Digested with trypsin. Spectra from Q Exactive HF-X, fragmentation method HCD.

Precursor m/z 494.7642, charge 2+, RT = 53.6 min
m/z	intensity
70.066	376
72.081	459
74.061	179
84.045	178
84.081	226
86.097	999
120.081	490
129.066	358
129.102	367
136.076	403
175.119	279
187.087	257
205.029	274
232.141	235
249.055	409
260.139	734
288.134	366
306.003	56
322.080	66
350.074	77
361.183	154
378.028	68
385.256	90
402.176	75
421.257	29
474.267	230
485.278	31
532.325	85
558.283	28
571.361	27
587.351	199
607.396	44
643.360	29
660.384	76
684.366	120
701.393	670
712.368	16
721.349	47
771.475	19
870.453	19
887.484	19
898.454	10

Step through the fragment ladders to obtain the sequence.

A precursor at m/z 494.7642 with charge 2+ means a neutral mass of 987.514 Da.

y ladder from the C-terminus, baseline water + proton = 19.018:
y1 175.119: +156.101 = R
y2 232.141: +57.022 = G
y3 361.183: +129.042 = E
y4 474.267: +113.084 = L/I
y5 587.351: +113.084 = L/I
y6 701.393: +114.042 = N
From the last y ion up to MH+: 287.13 = a gap (could be M + R, or T + W, in either order)

Beginning at a proton (1.007), read the b ions from the N-terminus:
b2 288.134: +287.127 = a gap (could be M + R, or T + W, in either order)
b3 402.176: +114.042 = N

Result: <gap 287.127>NLLEGR, incomplete where a mass is shown. Read L as L or I.

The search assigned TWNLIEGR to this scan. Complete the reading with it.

- TW: calculated 287.127, observed 287.127
Peptide mass: 987.514 Da (calculated).

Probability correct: 99%
Fragment matches:
m/z 74.061: a1
m/z 84.045: imm(E-18)
m/z 86.097: imm(L/I)
m/z 175.119: y1
m/z 232.141: y2
m/z 260.139: a2
m/z 288.134: b2
m/z 361.183: y3
m/z 402.176: b3
m/z 474.267: y4
m/z 587.351: y5
m/z 684.366: y6-17
m/z 701.393: y6
m/z 870.453: y7-17